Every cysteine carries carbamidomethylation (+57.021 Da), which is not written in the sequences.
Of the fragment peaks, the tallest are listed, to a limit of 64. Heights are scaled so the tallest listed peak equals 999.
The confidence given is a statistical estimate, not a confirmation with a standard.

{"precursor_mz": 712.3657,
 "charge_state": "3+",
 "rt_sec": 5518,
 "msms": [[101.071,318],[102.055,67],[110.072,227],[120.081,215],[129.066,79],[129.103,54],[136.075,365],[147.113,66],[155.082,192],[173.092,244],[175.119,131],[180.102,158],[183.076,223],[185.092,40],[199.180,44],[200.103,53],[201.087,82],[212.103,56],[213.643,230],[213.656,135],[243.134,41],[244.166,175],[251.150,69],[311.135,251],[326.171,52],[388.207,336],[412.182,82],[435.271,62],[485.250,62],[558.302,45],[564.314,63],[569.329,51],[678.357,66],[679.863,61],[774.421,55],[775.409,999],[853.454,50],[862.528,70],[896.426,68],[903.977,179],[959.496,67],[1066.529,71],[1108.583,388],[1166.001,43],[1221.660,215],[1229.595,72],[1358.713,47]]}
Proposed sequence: EAQTSFLHLGYLPNQ(deam)LFR
ID confidence: probable
Lower-ranked matches: EAQTSFLHLGYLPN(deam)QLFR, outside chance
Calculated mass: 2134.0847 Da | Mass error: -4.4 ppm | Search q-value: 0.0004
Matched peaks, assuming the first: 775.409 (y6), 1108.583 (y9), 136.075 (imm. Y), 388.207 (y6^2), 101.071 (imm. Q), 311.135 (b3-H2O), 173.092 (a2), 110.072 (imm. H), 183.076 (b2-H2O), 120.081 (imm. F), 1221.660 (y10), 903.977 (y15^2), 175.119 (y1), 412.182 (b4-H2O), 201.087 (b2), 1229.595 (b11-H2O), 1066.529 (b10-H2O), 251.150 (LH internal), 896.426 (b8-H2O), 102.055 (a1), 959.496 (y16-NH3^2), 678.357 (y5), 564.314 (y4), 485.250 (SFLH internal), 435.271 (y3), 679.863 (y11^2), 212.103 (PN internal), 200.103 (AQ internal), 853.454 (y14^2), 1358.713 (y11), 243.134 (Q(deam)L internal)

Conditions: The sample was taken from Mus musculus. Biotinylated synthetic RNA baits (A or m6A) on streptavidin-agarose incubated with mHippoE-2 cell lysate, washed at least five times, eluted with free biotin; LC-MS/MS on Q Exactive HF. Conditions of this sample: strain: mHippoE-2; material: hippocampal cell line lysate; extract: RNA pulldown, streptavidin-agarose, biotin elution. The protease used was trypsin. Spectra were acquired on Q Exactive HF.